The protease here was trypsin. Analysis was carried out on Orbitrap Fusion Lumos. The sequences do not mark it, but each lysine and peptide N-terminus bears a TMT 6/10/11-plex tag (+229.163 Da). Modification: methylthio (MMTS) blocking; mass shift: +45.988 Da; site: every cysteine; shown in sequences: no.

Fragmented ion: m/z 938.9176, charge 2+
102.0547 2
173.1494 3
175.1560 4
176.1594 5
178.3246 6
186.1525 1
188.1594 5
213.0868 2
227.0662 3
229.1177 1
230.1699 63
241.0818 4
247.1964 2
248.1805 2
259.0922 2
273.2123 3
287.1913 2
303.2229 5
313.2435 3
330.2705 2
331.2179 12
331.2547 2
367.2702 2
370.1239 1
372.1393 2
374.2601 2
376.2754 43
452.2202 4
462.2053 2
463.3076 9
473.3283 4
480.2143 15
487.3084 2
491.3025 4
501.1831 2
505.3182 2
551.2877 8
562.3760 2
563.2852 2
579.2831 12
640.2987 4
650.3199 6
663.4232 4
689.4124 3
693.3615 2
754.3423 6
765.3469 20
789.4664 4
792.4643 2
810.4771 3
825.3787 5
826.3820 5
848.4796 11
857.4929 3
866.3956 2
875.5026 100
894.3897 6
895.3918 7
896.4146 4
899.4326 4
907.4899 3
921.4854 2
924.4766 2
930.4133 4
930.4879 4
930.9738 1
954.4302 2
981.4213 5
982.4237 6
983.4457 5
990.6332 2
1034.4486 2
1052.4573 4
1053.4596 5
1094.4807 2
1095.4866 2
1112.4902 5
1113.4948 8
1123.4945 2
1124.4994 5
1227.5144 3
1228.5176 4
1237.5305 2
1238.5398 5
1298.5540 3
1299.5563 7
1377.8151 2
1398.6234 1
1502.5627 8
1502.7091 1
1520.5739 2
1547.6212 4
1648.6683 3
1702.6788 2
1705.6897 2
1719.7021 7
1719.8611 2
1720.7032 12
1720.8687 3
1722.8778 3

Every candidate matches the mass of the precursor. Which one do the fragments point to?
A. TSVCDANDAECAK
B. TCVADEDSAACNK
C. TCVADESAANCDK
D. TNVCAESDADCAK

C, TCVADESAANCDK. Matched b and y ion counts: 2 for A, 12 for B, 20 for C and 4 for D.

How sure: very strong
Assigned peaks:
mz,ion
230.1699,tag ion
376.2754,y1
765.3469,b5
480.2143,b2
331.2179,b1
579.2831,b3
551.2877,a3
1113.4948,y8 13C
895.3918,b6 13C
650.3199,b4
754.3423,y4
894.3897,b6
982.4237,b7 13C
1112.4902,y8
303.2229,a1
981.4213,b7
826.3820,y5 13C
825.3787,y5
983.4457,y7
930.4133,prec-NH3²⁺
896.4146,y6
640.2987,y3
1052.4573,b8
491.3025,y2
452.2202,a2
1298.5540,y10
1227.5144,y9
1123.4945,b9
866.3956,a6
1237.5305,b10
102.0547,imm E
1034.4486,b8-H2O
462.2053,b2-H2O
1094.4807,y8-H2O